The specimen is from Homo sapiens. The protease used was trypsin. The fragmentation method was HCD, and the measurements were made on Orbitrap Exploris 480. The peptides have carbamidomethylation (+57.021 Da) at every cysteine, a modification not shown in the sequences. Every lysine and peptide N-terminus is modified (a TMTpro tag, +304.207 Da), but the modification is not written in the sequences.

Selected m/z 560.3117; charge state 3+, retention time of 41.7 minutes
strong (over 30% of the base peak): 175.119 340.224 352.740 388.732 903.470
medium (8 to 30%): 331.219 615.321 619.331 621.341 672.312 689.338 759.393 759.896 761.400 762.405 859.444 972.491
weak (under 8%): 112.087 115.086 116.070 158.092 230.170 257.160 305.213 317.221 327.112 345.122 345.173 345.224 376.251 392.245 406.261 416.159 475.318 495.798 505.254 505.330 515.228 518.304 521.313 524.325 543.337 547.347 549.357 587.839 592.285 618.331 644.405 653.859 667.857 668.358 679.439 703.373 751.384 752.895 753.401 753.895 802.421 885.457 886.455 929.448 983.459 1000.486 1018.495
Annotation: y1 +R at 175.12, y3 +AV at 345.22, y4 +C at 505.25, y5 +S at 592.29, y6 +P at 689.34, y6^2 at 345.17, y7 +L at 802.42, y8 +T at 903.47, y9 +D at 1018.50, b1 +T at 406.26, b2 +V at 505.33, b3^2 +R at 331.22, b4^2 +D at 388.73, b6^2 +TL at 495.80, b8^2 +PS at 587.84, b9^2 +C at 667.86, b10^2 +A at 703.37, y1-NH3 at 158.09, y2-NH3 at 257.16, y6-NH3 at 672.31, y8-H2O at 885.46, y9-H2O at 1000.49, b3-NH3 at 644.41, int PSC-H2O at 327.11, int PSC at 345.12, int PSCA at 416.16, int PSCAV at 515.23, imm R-NH3 at 112.09, tag ion at 305.21, b9^2+i at 668.36
Shortlist:
  TVRDTLPSCAVR	almost certain
Mods: only the fixed ones | Elemental formula: C64[13C]7H124N20[15N]2O22S | Share of listed intensity explained: 58% | Backbone bonds with an ion: 11 of 11 | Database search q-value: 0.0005 | Protein: N-acetylmuramoyl-L-alanine amidase (PGLYRP2, Q96PD5) | Protein positions: 498-509 | Stretches of unproven order: none